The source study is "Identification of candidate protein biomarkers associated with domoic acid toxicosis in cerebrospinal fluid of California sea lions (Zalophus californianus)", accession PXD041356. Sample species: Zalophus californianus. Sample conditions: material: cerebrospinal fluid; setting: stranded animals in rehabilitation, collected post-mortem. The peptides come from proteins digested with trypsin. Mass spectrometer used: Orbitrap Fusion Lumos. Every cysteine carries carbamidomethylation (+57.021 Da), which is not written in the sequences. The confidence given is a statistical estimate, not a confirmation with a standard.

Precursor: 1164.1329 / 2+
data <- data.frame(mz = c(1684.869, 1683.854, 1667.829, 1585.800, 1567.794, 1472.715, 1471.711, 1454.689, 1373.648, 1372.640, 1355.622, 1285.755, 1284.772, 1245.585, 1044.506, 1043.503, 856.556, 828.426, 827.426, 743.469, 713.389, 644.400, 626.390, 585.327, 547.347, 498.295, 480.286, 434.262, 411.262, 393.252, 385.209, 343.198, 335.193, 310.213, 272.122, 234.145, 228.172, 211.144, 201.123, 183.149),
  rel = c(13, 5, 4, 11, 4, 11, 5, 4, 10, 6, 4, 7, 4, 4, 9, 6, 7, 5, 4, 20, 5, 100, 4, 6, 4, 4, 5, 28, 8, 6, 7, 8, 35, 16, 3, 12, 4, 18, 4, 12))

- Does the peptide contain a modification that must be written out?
  None to report.

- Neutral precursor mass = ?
  By the relation M = (m/z − 1.00728) × 2, M is 2326.251 Da.

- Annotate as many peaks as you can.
  201.123 (int VT) | 211.144 (b2-NH3+) | 228.172 (b2+) | 234.145 (y2+) | 310.213 (int IVP) | 335.193 (y3+) | 343.198 (b3+) | 411.262 (int PIVT) | 434.262 (y4+) | 498.295 (int PIVTS) | 547.347 (y5+) | 585.327 (b5+) | 626.390 (y6-H2O+) | 644.400 (y6+) | 713.389 (b6+) | 743.469 (y7+) | 827.426 (b7+) | 856.556 (y8+) | 1043.503 (b9+) | 1284.772 (y13+) | 1355.622 (b13-NH3+) | 1372.640 (b13+) | 1454.689 (b14-NH3+) | 1471.711 (b14+) | 1683.854 (b16+)

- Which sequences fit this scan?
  {"VKDLEQNTDGSGQVIVPIVTSK": "almost certain, 99%"}

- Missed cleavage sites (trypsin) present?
  The missed-cleavage count is 1, with no cut after K2.